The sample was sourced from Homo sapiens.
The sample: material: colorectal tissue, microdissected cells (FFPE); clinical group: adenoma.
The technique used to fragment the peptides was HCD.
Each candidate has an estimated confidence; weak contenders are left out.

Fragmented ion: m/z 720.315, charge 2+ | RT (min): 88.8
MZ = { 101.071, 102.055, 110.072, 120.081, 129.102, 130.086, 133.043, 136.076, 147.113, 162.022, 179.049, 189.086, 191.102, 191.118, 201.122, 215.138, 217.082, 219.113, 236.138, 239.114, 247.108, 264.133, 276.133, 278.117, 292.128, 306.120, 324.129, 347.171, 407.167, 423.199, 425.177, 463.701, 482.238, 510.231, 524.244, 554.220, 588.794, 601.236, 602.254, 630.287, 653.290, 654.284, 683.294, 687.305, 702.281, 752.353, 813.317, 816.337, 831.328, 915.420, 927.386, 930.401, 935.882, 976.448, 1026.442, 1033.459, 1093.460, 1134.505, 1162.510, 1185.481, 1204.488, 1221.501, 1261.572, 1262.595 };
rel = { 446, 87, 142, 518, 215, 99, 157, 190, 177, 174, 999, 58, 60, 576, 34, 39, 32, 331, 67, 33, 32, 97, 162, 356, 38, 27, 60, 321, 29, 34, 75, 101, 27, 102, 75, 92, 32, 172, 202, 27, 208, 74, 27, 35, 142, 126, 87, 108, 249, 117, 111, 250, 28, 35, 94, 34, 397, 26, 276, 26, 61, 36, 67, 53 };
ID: AFQYVETHGEVC[Carbamidomethyl]
ID confidence: secure, 99%
Chemical formula: C63H90N16O21S
Source protein: Thioredoxin-dependent peroxide reductase, mitochondrial (PRDX3, P30048)
Protein's organism: Homo sapiens
Peaks accounted for: 179.049 -> y1, 191.118 -> a2, 120.081 -> F immonium, 101.071 -> Q immonium, 1093.460 -> y9, 278.117 -> y2, 219.113 -> b2, 347.171 -> b3, 1162.510 -> b10, 930.401 -> y8, 831.328 -> y7, 602.254 -> y10-H2O++, 136.076 -> Y immonium, 601.236 -> y5, 276.133 -> int. FQ, 133.043 -> C(cam) immonium, 702.281 -> y6, 110.072 -> H immonium, 510.231 -> b4, 264.133 -> int. QY-CO, 102.055 -> E immonium, 813.317 -> y7-H2O, 425.177 -> int. ETHG, 1261.572 -> b11, 1204.488 -> y10-NH3, 324.129 -> int. HGE, 292.128 -> int. QY, 1221.501 -> y10, 976.448 -> b8, 423.199 -> int. HGEV, 1033.459 -> b9, 239.114 -> int. TH, 407.167 -> y3, 482.238 -> a4, 306.120 -> int. HGE-H2O